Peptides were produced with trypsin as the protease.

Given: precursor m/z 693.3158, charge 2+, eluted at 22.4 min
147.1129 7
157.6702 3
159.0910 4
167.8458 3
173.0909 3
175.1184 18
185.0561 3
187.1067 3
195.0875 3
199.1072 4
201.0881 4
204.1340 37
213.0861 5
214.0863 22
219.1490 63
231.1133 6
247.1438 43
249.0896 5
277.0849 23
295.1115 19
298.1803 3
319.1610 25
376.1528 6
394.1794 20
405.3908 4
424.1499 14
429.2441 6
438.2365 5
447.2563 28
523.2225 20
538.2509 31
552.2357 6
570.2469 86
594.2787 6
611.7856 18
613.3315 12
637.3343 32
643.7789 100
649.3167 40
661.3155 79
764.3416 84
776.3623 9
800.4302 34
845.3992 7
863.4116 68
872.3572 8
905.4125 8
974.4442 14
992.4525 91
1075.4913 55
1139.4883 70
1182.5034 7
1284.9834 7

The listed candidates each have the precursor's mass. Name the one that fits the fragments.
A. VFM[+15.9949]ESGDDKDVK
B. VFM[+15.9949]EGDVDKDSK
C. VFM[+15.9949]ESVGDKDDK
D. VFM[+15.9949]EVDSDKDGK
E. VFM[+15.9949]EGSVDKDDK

D fits best. Count the b and y ions that match: 9 for A, 9 for B, 9 for C, 15 for D and 9 for E.

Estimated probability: 99%
Peak assignments: y1 (147.1129), y2 (204.1340), y3 (319.1610), y4 (447.2563), y6 (649.3167), y7 (764.3416), y8 (863.4116), y9 (992.4525), y10 (1139.4883), y10^2 (570.2469), y11^2 (643.7789), b2 (247.1438), b3 (394.1794), b4 (523.2225), b10 (1182.5034), y2-17 (187.1067), y4-18 (429.2441), y8-18 (845.3992), y9-18 (974.4442), y10-64 (1075.4913), y10-64^2 (538.2509), y11-64^2 (611.7856), a2 (219.1490), p-64^2 (661.3155), M[+15.9949]E-28 internal (249.0896), M[+15.9949]E internal (277.0849), FM[+15.9949] internal (295.1115), M[+15.9949]EV internal (376.1528)